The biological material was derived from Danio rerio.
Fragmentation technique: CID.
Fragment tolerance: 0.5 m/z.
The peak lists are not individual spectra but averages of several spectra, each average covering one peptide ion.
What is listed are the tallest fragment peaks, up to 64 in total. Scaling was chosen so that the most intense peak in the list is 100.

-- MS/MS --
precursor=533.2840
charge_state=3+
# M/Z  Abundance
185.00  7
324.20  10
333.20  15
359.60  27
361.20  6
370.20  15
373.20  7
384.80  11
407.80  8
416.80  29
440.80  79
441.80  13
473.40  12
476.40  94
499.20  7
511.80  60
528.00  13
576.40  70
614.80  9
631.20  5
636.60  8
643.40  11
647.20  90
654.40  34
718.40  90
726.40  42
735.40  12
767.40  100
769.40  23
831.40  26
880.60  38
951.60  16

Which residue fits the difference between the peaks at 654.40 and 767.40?
They sit 113.00 apart, and that matches leucine or isoleucine (L/I) (residue mass 113.08).

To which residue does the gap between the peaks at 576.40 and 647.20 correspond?
The interval measures 70.80 and matches alanine (A), residue mass 71.04.

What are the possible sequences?
VGVDPWIIAADQWK - 99%

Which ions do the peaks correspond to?
324.20 is y5(2+), 333.20 is y2, 359.60 is y6(2+), 440.80 is b8(2+), 476.40 is b9(2+), 511.80 is b10(2+), 576.40 is y4, 614.80 is y10(2+), 647.20 is y5, 654.40 is b6, 718.40 is y6, 726.40 is b13(2+), 767.40 is b7, 831.40 is y7, 880.60 is b8, 951.60 is b9

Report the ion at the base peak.
m/z 767.40 is assigned as b7, that is, the first 7 residues (VGVDPWI), charge 1+.